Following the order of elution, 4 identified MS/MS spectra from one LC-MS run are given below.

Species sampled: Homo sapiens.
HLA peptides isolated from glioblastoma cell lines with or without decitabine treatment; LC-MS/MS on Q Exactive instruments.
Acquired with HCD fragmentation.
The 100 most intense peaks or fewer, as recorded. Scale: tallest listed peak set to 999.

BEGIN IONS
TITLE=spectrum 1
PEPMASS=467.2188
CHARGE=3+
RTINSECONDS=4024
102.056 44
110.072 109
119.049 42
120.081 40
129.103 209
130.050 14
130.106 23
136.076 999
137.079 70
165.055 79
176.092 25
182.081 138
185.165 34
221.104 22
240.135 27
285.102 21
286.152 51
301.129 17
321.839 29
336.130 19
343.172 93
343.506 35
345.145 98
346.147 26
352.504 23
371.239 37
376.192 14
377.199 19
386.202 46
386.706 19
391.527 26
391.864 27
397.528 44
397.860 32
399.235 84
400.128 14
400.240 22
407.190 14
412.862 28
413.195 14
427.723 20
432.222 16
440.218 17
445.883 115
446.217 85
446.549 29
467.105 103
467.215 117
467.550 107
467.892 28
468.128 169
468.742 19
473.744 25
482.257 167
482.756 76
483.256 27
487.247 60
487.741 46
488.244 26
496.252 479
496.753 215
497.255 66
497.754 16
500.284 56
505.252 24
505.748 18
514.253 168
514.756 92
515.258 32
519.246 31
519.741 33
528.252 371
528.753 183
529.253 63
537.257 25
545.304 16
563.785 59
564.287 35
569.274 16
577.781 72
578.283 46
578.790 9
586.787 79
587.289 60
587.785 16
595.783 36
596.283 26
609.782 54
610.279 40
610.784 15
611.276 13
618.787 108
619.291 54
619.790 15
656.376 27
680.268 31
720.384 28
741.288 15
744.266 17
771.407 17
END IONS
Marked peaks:
182.081,y1
345.145,y2
744.266,y5
286.152,b2
399.235,b3
656.376,b5
771.407,b6
386.202,b6^2
528.252,b8^2
609.782,b9^2
680.268,y5-CH4SO
377.199,b6-H2O^2
519.246,b8-H2O^2
519.741,b8-NH3^2
371.239,a3
445.883,prec-CH4SO^3
467.215,prec^3
285.102,int. M[+15.9949]H
301.129,int. HY
400.128,int. DM[+15.9949]H
102.056,immonium E
110.072,immonium H
136.076,immonium Y
137.079,immonium Y M+1
346.147,y2 M+1
386.706,b6^2 M+1
400.240,b3 M+1
446.217,prec-CH4SO^3 M+1
446.549,prec-CH4SO^3 M+2
467.550,prec^3 M+1
528.753,b8^2 M+1
529.253,b8^2 M+2
610.279,b9^2 M+1
610.784,b9^2 M+2
Candidate peptides:
  RELEKDM[+15.9949]HYY, 90%
Bonds covered: 6 of 9 | Residues the ladder does not order: R1-E2, E4-K5, M7-H8

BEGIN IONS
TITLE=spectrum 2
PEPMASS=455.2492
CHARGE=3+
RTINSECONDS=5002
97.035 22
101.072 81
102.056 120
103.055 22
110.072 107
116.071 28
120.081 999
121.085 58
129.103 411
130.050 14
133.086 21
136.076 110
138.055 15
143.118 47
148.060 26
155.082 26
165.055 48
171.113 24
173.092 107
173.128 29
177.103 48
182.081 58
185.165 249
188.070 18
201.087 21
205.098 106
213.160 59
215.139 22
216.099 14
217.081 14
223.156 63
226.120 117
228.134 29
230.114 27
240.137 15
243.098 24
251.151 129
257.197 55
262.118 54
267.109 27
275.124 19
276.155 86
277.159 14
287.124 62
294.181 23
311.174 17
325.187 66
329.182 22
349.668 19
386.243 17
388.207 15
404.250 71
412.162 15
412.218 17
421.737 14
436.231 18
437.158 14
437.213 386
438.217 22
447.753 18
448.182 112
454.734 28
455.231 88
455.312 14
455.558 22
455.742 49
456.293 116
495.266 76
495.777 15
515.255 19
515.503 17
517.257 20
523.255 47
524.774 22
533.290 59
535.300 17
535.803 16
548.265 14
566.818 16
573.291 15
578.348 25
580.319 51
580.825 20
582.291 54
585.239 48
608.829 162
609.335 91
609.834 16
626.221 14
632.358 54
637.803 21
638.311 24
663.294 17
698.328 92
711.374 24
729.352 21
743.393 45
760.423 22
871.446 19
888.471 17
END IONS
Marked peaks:
148.060,y1
276.155,y2
404.250,y3
533.290,y4
632.358,y5
760.423,y6
888.471,y7
495.266,y8^2
580.319,y10^2
205.098,b2
262.118,b3
608.829,b11^2
130.050,y1-H2O
386.243,y3-H2O
743.393,y6-NH3
871.446,y7-NH3
436.231,y7-NH3^2
177.103,a2
228.134,int. GGL
329.182,int. GGLT
101.072,immonium Q
102.056,immonium E
120.081,immonium F
121.085,immonium F M+1
277.159,y2 M+1
580.825,y10^2 M+1
609.335,b11^2 M+1
609.834,b11^2 M+2
Candidate peptides:
  FGGLTQQVEKKE, 99%
Bonds covered: 10 of 11 | Residues the ladder does not order: F1-G2

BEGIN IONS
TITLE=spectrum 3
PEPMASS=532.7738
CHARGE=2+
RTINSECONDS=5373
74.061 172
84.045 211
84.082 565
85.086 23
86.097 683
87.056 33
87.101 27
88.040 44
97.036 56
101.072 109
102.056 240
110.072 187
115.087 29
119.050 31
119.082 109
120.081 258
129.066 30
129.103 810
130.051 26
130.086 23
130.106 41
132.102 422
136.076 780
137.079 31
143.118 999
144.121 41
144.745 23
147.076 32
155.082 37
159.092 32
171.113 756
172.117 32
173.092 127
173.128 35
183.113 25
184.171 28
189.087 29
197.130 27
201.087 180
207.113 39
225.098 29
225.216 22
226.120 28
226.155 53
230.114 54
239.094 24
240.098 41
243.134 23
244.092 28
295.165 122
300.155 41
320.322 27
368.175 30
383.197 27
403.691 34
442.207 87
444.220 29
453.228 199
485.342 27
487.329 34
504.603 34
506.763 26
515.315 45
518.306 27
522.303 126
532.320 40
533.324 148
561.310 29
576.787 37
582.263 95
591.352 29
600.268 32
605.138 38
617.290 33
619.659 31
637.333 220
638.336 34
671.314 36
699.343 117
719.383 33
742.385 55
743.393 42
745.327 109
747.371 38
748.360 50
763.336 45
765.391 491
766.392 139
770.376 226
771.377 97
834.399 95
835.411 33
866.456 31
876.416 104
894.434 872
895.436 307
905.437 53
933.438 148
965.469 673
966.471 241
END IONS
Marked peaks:
132.102,y1
295.165,y2
522.303,y4
637.333,y5
765.391,y6
383.197,y6^2
894.434,y7
965.469,y8
171.113,b2
300.155,b3
699.343,b6
770.376,b7
933.438,b8
747.371,y6-H2O
748.360,y6-NH3
876.416,y7-H2O
143.118,a2
742.385,a7
173.092,int. AE-CO
201.087,int. AE
244.092,int. QD
84.045,immonium E-H2O
86.097,immonium L/I
88.040,immonium D
101.072,immonium Q
102.056,immonium E
136.076,immonium Y
87.101,immonium L/I M+1
137.079,immonium Y M+1
144.121,a2 M+1
172.117,b2 M+1
638.336,y5 M+1
743.393,a7 M+1
766.392,y6 M+1
771.377,b7 M+1
895.436,y7 M+1
966.471,y8 M+1
Candidate peptides:
  VAEQDRAYL, 99%
Bonds covered: 8 of 8 | Residues the ladder does not order: none

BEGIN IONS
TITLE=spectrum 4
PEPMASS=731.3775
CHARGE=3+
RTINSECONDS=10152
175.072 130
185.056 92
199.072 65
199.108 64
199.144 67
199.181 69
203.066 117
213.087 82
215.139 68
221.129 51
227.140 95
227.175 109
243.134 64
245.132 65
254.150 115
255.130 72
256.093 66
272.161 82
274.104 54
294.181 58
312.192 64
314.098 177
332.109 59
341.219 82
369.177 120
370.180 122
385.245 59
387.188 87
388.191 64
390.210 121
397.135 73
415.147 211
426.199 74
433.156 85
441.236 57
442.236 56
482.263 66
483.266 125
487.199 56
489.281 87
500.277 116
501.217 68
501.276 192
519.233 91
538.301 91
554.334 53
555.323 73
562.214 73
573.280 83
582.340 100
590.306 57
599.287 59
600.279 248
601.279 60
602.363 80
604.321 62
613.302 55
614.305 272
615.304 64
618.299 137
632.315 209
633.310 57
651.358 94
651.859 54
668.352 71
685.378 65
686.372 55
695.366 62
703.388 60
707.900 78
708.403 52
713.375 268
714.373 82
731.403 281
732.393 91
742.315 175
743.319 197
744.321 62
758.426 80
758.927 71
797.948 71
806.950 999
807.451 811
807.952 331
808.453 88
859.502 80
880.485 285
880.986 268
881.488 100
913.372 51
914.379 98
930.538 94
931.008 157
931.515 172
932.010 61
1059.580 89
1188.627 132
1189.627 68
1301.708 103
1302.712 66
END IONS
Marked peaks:
390.210,y4
489.281,y5
602.363,y6
859.502,y8
930.538,y9
1059.580,y10
1188.627,y11
1301.708,y12
651.358,y12^2
707.900,y13^2
758.426,y14^2
806.950,y15^2
880.485,y16^2
931.008,y17^2
203.066,b2
332.109,b3
433.156,b4
797.948,y15-H2O^2
185.056,b2-H2O
314.098,b3-H2O
415.147,b4-H2O
562.214,b5-H2O
175.072,a2
294.181,int. PTI-H2O
312.192,int. PTI
651.859,y12^2 M+1
708.403,y13^2 M+1
758.927,y14^2 M+1
807.451,y15^2 M+1
807.952,y15^2 M+2
808.453,y15^2 M+3
880.986,y16^2 M+1
881.488,y16^2 M+2
931.515,y17^2 M+1
932.010,y17^2 M+2
1189.627,y11 M+1
1302.712,y12 M+1
Candidate peptides:
  N[+0.9840]SETFPTILEEAKELVGRAS, 99%
Bonds covered: 14 of 19 | Residues the ladder does not order: N1-S2, K13-E14, G17-S20